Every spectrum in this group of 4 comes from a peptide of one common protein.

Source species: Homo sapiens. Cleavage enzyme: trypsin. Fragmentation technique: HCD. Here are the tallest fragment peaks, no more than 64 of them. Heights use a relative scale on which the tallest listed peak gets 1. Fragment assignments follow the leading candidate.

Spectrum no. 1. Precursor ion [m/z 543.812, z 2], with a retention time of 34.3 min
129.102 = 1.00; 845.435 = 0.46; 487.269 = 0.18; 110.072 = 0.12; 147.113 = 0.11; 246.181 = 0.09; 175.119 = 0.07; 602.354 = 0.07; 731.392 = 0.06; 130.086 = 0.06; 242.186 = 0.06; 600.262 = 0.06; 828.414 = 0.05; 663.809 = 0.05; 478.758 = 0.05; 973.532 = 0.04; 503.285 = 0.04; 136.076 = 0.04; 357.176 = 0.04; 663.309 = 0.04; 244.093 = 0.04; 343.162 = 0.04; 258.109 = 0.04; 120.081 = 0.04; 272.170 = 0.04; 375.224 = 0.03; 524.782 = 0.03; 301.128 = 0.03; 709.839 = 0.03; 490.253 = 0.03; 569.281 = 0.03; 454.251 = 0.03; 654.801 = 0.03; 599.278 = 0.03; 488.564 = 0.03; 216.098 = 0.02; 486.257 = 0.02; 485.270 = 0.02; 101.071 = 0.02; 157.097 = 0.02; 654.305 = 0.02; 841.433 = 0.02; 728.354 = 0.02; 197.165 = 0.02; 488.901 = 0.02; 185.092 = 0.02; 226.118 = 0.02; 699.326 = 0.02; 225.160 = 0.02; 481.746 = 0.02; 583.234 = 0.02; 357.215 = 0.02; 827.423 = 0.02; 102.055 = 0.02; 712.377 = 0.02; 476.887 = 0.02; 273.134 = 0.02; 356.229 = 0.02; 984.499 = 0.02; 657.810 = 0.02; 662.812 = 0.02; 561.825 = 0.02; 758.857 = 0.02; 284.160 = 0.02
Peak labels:
147.113,y1
246.181,y2
375.224,y3
503.285,y4
602.354,y5
731.392,y6
845.435,y7
973.532,y8
487.269,y8^2+
242.186,b2
356.229,b3
485.270,b4
841.433,b7
129.102,y1-H2O
130.086,y1-NH3
357.215,y3-H2O
486.257,y4-NH3
827.423,y7-H2O
828.414,y7-NH3
478.758,y8-NH3^2+
225.160,b2-NH3
284.160,b5-NH3^2+
343.162,int NEV
357.176,int EVQ
101.071,imm(Q)
102.055,imm(E)
Suggested sequence: IKNEVQEVK
How sure: firm
Competing matches: -

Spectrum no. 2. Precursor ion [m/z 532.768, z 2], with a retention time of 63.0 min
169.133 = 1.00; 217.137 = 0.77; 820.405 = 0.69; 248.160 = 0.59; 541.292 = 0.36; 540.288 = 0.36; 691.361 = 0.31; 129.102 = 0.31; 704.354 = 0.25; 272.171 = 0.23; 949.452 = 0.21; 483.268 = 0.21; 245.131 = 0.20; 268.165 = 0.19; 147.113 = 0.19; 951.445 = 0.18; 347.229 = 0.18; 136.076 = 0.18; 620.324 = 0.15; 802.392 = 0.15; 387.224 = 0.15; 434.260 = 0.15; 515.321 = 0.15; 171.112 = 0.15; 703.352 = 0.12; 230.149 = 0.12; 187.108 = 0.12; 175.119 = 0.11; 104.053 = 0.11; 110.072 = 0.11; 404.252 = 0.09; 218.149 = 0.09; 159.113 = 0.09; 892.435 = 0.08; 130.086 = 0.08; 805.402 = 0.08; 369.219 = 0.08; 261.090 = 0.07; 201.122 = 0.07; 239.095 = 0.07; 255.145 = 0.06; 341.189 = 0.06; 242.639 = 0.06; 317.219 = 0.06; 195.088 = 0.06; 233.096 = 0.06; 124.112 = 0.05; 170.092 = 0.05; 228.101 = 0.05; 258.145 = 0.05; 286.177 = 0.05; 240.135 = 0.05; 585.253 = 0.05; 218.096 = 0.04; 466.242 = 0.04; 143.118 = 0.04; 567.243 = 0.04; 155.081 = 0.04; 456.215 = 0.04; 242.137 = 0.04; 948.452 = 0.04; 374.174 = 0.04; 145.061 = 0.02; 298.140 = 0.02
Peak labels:
147.113,y1
218.149,y2
317.219,y3
404.252,y4
620.324,y6
691.361,y7
820.405,y8
951.445,y9
245.131,b2
374.174,b3
129.102,y1-H2O
130.086,y1-NH3
201.122,y2-NH3
387.224,y4-NH3
258.145,y5-H2O^2+
802.392,y8-H2O
217.137,a2
104.053,imm(M)
Suggested sequence: LMEASESVAK
How sure: firm
Competing matches: -
Probable second peptide in the scan: IGSTYGPPGGR, 2+, precursor 531.27. Ions: b2 171.112, y1 175.119, y5 483.268, y6 540.288, y7 703.352, y10 948.452

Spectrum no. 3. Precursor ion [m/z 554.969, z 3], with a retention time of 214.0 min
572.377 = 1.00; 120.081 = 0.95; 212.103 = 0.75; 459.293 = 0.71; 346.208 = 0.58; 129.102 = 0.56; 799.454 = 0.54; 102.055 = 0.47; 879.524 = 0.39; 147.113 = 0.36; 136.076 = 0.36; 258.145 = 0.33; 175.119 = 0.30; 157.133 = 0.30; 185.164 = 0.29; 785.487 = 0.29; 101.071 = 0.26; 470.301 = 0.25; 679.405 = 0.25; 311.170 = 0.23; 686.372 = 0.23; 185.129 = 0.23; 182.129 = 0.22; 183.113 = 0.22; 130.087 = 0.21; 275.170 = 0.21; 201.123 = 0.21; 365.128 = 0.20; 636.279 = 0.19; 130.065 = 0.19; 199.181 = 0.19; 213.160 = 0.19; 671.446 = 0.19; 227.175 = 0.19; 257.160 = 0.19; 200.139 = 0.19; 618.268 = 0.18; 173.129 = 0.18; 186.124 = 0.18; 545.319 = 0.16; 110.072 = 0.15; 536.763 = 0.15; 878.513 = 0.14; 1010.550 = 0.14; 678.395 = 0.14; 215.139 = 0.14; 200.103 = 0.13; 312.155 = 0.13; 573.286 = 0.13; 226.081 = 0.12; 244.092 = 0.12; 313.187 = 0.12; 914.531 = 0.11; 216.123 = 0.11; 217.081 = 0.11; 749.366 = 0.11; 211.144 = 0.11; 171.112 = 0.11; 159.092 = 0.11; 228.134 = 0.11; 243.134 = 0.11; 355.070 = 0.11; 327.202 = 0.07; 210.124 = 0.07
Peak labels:
147.113,y1
275.170,y2
346.208,y3
459.293,y4
572.377,y5
671.446,y6
785.487,y7
914.531,y8
185.129,b2
636.279,b6
749.366,b7
129.102,y1-H2O
130.087,y1-NH3
257.160,y2-H2O
258.145,y2-NH3
618.268,b6-H2O
157.133,a2
313.187,int LAQ
327.202,int NVI
365.128,int C(+57.02)GF
101.071,imm(Q)
102.055,imm(E)
120.081,imm(F)
Suggested sequence: LASC(+57.02)GFLENVILAQK
How sure: firm
Competing matches: -

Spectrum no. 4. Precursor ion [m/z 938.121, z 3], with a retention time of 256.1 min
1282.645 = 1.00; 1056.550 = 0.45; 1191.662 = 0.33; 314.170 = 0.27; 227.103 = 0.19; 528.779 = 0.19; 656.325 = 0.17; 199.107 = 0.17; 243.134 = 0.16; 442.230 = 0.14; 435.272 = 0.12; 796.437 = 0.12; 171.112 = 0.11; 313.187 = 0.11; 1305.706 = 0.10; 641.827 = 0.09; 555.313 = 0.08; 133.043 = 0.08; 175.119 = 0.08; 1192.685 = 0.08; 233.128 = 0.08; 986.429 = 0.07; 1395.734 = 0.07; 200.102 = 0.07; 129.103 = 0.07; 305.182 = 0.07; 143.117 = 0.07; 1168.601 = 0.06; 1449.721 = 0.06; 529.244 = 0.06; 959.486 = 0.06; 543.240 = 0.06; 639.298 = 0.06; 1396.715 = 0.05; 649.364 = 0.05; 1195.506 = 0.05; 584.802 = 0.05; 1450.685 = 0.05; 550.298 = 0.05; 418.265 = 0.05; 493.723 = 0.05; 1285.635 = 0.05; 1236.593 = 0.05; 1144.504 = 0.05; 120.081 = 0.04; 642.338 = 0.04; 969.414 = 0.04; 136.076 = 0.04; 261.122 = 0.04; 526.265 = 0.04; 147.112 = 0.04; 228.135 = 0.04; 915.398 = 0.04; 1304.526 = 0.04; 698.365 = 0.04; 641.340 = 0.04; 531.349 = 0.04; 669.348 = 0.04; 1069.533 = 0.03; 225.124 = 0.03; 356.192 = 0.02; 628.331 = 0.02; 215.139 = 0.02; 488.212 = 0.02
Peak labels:
175.119,y1
435.272,y3
550.298,y4
649.364,y5
796.437,y6
959.486,y7
1056.550,y8
528.779,y8^2+
1282.645,y10
641.827,y10^2+
1395.734,y11
698.365,y11^2+
171.112,b2
543.240,b5
656.325,b6
915.398,b9
986.429,b10
1144.504,b12
1304.526,b13
639.298,b6-NH3
969.414,b10-NH3
143.117,a2
628.331,a6
199.107,int PE-CO
227.103,int PE
228.135,int NI
233.128,int PY-CO
261.122,int PY
120.081,imm(F)
133.043,imm(C(cam))
136.076,imm(Y)
Suggested sequence: AVEENIGSDAASC(+57.02)ILPEPYFVDFLR
How sure: firm
Competing matches: -

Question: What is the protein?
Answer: Dynein axonemal heavy chain 8 (DNAH8, Q96JB1).